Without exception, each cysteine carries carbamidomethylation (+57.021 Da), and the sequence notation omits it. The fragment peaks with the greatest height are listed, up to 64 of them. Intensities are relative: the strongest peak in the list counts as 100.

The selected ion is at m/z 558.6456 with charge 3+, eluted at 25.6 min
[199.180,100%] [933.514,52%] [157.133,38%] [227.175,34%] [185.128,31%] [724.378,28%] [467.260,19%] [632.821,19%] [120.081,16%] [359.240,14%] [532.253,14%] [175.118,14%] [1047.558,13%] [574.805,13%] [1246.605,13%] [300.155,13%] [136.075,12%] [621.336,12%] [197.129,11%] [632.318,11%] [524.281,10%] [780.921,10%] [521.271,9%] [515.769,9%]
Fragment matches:
y1 175.118
y3 359.240
y5 621.336
y8 933.514
y8 2+ 467.260
y9 1047.558
y9 2+ 524.281
y10 2+ 574.805
y11 2+ 632.318
y13 2+ 724.378
y14 2+ 780.921
b2 227.175
y9-NH3 2+ 515.769
y11-NH3 1246.605
a2 199.180
internal IA-CO 157.133
internal IA 185.128
internal AID 300.155
Imm-F 120.081
Potential peptides:
* IIAIDTNPSKFDLAR [0.99]
PTMs: none
Molecular formula: C75H124N20O23
Precursor error: +0.1 ppm
Matched intensity: 87%
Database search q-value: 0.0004
Precursor neutral mass: 1672.915 Da
Order not fixed by the main ion series: A3-I4, P8-K10, F11-D12, L13-A14

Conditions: Digestion of the proteins employed trypsin. Instrument of acquisition: Orbitrap Astral.